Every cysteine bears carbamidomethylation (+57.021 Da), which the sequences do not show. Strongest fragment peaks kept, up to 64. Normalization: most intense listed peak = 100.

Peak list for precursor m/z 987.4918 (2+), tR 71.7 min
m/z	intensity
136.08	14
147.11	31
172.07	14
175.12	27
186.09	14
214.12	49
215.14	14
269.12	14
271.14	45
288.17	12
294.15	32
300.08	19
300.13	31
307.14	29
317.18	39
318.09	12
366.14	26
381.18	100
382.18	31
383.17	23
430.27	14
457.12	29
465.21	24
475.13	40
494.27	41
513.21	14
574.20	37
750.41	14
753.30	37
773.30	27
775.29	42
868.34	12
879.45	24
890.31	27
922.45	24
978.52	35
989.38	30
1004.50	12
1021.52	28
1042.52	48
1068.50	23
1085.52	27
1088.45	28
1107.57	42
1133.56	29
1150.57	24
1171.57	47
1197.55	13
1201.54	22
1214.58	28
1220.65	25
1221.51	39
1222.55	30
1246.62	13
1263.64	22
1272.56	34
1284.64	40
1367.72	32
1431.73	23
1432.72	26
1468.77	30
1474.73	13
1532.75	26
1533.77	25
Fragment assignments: none
Match: no peptide assigned
Neutral mass: 1972.969 Da

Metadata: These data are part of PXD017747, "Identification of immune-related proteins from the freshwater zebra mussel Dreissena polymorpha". The sample derives from Dreissena polymorpha. The proteins had been digested by trypsin. Mass spectrometer used: Q Exactive HF.